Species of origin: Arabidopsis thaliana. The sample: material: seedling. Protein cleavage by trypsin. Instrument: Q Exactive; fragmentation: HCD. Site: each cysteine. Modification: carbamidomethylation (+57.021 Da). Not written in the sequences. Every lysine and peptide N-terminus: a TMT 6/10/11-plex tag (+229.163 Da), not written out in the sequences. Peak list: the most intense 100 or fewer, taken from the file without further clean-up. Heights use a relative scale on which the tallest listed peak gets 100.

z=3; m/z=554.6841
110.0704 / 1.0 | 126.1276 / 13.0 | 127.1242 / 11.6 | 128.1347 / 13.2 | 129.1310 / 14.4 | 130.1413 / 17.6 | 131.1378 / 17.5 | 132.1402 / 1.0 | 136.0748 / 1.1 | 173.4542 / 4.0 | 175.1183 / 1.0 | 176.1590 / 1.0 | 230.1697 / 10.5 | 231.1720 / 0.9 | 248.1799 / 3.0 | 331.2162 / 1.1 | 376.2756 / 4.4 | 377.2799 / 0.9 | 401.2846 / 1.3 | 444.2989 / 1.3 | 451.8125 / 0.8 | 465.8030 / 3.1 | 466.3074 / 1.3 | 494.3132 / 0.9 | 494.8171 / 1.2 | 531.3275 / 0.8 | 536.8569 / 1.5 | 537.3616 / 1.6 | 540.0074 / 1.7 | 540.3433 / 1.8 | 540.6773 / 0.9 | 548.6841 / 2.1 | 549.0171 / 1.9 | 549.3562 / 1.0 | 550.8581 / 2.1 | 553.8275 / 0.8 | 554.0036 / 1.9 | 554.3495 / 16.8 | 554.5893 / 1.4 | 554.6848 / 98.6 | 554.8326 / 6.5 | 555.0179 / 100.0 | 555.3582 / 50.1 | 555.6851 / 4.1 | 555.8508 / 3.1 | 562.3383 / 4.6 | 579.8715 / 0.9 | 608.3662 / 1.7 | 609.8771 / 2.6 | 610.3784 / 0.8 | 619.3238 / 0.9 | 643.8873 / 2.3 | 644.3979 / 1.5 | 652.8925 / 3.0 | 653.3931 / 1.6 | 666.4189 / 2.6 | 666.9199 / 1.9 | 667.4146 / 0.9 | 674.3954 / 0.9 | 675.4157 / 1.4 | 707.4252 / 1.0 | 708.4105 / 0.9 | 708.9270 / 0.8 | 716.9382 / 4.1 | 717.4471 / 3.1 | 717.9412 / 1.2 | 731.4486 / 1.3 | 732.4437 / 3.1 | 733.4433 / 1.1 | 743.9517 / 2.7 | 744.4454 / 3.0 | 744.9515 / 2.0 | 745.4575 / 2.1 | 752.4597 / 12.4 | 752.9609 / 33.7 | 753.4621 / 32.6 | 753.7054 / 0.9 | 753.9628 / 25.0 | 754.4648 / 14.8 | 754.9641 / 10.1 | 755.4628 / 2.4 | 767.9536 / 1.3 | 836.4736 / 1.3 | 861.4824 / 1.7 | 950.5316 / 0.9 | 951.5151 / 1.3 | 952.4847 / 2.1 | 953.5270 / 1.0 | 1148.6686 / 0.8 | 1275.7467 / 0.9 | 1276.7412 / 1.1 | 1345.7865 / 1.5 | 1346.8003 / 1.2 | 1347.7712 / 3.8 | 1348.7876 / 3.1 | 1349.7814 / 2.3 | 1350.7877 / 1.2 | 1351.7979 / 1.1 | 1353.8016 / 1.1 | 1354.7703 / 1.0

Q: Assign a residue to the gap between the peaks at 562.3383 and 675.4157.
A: The difference is 113.0774, which corresponds to leucine or isoleucine (L/I), residue mass 113.0841.

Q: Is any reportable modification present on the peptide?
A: None to report.

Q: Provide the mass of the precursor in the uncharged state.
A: Result 1661.030 Da; calc: (m/z − 1.00728) × 3.

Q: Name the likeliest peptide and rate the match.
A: TLKEGLGEK
Estimated confidence: confident, 99%

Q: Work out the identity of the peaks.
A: 555.0179 is prec^3+i, 554.6848 is prec^3, 130.1413 is reporter ion, 131.1378 is reporter ion, 129.1310 is reporter ion, 128.1347 is reporter ion, 126.1276 is reporter ion, 127.1242 is reporter ion, 230.1697 is intact tag, 562.3383 is y3, 376.2756 is y1, 732.4437 is y5, 465.8030 is b4^2, 666.4189 is y8^2, 609.8771 is y7^2, 643.8873 is b8^2, 550.8581 is b6^2, 548.6841 is prec-18^3, 549.0171 is prec-18^3+i, 666.9199 is y8^2+i, 861.4824 is y6, 675.4157 is y4, 401.2846 is b3^2, 466.3074 is b4^2+i, 444.2989 is b2, 331.2162 is b1, 733.4433 is y5+i, 549.3562 is prec-18^3+2i, 132.1402 is reporter ion+i, 377.2799 is y1+i, 494.3132 is b5^2, 231.1720 is intact tag+i, 610.3784 is y7^2+i

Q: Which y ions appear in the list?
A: y1, y3, y4, y5, y6, y7 and y8.

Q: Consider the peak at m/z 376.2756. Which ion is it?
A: Peak m/z 376.2756 -> y1: the last residue (K), charge 1+.

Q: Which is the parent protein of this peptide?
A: Anaerobic nitrite reductase AHB2 (AHB2, O24521), residues 121 to 129 (not unique: other genes encoding it, 2).

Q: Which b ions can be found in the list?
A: b1, b2, b3, b4, b5, b6 and b8.